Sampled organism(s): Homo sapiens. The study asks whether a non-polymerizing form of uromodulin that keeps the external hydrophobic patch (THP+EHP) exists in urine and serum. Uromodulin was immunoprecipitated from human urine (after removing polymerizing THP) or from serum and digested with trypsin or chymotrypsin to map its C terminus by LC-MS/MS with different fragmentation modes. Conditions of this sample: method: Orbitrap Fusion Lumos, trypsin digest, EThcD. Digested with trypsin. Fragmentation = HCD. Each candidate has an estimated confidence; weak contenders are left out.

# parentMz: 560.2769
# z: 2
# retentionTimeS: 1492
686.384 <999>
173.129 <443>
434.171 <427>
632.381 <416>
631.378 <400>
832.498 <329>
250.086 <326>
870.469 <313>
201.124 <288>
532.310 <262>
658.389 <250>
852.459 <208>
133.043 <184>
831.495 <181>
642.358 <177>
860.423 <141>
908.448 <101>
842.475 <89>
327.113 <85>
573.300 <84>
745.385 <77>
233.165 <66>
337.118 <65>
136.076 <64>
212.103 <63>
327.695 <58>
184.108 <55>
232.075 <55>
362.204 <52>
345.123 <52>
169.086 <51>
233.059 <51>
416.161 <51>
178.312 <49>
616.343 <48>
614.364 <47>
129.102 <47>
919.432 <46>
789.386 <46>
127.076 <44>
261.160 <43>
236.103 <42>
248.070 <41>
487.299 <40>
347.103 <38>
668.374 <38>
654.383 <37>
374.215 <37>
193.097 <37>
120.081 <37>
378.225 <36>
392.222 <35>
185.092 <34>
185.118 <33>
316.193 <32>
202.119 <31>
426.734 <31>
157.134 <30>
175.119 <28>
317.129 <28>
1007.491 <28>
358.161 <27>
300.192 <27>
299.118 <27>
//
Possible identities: {"TVRDTLPSC(+57.02)A": 0.99}
PTMs: carbamidomethylation on C9; Elemental formula: C45H78N14O17S; Monoisotopic mass: 1118.5390 Da; Mass error: +0.2 ppm; Bond coverage: 5 of 9; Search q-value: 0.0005; Source protein: N-acetylmuramoyl-L-alanine amidase (PGLYRP2, Q96PD5); Position in protein: 498-507; Protein's organism: Homo sapiens
Peak assignments:
133.043 → immonium C(cam)
173.129 → a2
185.092 → int. PS
201.124 → b2
232.075 → y2-H2O
248.070 → int. SC(+57.02)
250.086 → y2
327.113 → int. PSC(+57.02)-H2O
337.118 → y3
345.123 → int. PSC(+57.02)
392.222 → b7++
416.161 → y4-H2O
426.734 → b8-H2O++
434.171 → y4
573.300 → b5
658.389 → a6
668.374 → b6-H2O
686.384 → b6
842.475 → a8
852.459 → b8-H2O
870.469 → b8
919.432 → y8